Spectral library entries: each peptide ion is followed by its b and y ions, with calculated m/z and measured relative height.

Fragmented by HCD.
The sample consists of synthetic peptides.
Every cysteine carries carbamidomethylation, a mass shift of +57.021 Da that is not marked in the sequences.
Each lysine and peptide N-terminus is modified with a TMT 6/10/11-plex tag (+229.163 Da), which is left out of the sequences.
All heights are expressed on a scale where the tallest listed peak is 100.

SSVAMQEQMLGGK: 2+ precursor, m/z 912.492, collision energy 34
[317.202, 30] [b1]|[376.276, 70] [y1]|[404.234, 55] [b2]|[433.297, 35] [y2]|[490.319, 100] [y3]
[503.303, 65] [b3]|[574.340, 90] [b4]|[603.403, 50] [y4]|[705.380, 40] [b5]|[734.443, 30] [y5]
[833.439, 30] [b6]|[862.502, 30] [y6]|[962.481, 35] [b7]|[991.544, 20] [y7]|[1090.540, 20] [b8]
[1119.603, 15] [y8]|[1221.581, 10] [b9]|[1250.643, 15] [y9]|[1321.681, 10] [y10]|[1334.665, 5] [b10]

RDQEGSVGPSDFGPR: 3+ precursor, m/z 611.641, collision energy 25
[175.119, 1] [y1]|[251.153, 11] [b2++]|[315.182, 1] [b3++]|[329.193, 2] [y3]|[379.703, 8] [b4++]
[388.190, 6] [y7++]|[408.214, 2] [b5++]|[416.701, 5] [y8++]|[451.730, 6] [b6++]|[476.262, 64] [y4]
[501.264, 12] [b7++]|[529.775, 11] [b8++]|[591.289, 2] [y5]|[621.817, 2] [b10++]|[678.321, 3] [y6]
[679.331, 100] [b11++]|[752.865, 3] [b12++]|[775.373, 8] [y7]|[781.376, 6] [b13++]|[829.902, 2] [b14++]
[832.395, 13] [y8]|[902.453, 2] [b6]|[931.463, 2] [y9]|[1001.521, 3] [b7]|[1075.517, 3] [y11]
[1332.618, 2] [y13]

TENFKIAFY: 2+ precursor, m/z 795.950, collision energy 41
[182.081, 2] [y1]|[329.150, 3] [y2]|[331.218, 28] [b1]|[460.260, 41] [b2]|[539.818, 100] [b5++]
[574.303, 61] [b3]|[596.361, 47] [b6++]|[631.879, 33] [b7++]|[705.413, 8] [b8++]|[721.372, 53] [b4]
[870.529, 12] [y5]|[1017.597, 12] [y6]|[1078.630, 10] [b5]|[1131.640, 7] [y7]|[1260.683, 3] [y8]